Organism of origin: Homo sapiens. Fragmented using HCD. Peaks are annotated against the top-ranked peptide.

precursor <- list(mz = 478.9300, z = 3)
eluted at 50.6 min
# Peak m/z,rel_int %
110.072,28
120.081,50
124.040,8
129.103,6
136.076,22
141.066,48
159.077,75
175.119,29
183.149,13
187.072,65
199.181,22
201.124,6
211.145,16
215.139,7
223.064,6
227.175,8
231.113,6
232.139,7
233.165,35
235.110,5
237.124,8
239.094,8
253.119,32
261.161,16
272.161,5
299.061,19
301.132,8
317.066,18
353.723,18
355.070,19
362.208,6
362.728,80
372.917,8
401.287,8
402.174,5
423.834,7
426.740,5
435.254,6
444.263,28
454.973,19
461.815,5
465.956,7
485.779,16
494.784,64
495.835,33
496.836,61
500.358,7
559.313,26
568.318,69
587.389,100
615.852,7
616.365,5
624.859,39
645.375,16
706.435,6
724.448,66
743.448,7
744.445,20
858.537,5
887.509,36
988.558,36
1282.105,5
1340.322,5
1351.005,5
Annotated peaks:
- y1+, 175.12
- y3+, 401.29
- y4+, 500.36
- y5+, 587.39
- y6+, 724.45
- y6++, 362.73
- y7+, 887.51
- y7++, 444.26
- y8+, 988.56
- y8++, 494.78
- y9++, 568.32
- y10++, 624.86
- b2+, 187.07
- y6-H2O+, 706.44
- y6-H2O++, 353.72
- y7-H2O++, 435.25
- y8-H2O++, 485.78
- y9-H2O++, 559.31
- y10-H2O++, 615.85
- a2+, 159.08
- a3+, 272.16
- internal-LI-CO, 199.18
- internal-LI, 227.18
- internal-LF-CO, 233.17
- internal-LF, 261.16
- internal-YH, 301.13
- internal-LFT, 362.21
- H immonium, 110.07
- F immonium, 120.08
- Y immonium, 136.08
Suggested sequence: GELFTYHSVLIR
P(correct): 99%
Modifications: none; Chemical formula: C67H103N17O18; Precursor mass error: +1.0 ppm; Matched intensity: 68%; Protein: Zinc finger protein 286A (ZNF286A, Q9HBT8); Measured neutral mass: 1433.768 Da; Residues whose order the peaks leave open: G1-E2